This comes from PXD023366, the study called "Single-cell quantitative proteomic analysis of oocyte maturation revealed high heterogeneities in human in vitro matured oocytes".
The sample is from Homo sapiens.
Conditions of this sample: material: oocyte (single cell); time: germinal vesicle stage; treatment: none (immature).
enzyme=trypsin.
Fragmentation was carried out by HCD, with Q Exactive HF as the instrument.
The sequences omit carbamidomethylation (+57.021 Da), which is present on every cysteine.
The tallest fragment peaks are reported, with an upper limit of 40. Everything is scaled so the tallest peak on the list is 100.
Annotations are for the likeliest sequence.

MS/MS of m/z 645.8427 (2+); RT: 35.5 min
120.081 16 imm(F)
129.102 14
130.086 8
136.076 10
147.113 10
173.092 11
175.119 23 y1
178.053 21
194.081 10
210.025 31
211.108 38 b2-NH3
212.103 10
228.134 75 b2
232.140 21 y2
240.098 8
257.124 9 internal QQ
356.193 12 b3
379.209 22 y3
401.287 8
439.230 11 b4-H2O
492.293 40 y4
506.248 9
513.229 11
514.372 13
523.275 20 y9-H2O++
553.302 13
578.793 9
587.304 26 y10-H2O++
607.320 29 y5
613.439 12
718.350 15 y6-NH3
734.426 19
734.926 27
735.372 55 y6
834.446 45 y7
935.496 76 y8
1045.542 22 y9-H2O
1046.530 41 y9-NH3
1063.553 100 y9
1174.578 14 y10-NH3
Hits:
- VQQTVQDLFGR | very high, 99%
Elemental formula: C56H91N17O18; Theoretical neutral mass: 1289.6728 Da; Error: -1.5 ppm; Intensity explained: 74%; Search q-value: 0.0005; Protein's organism: Homo sapiens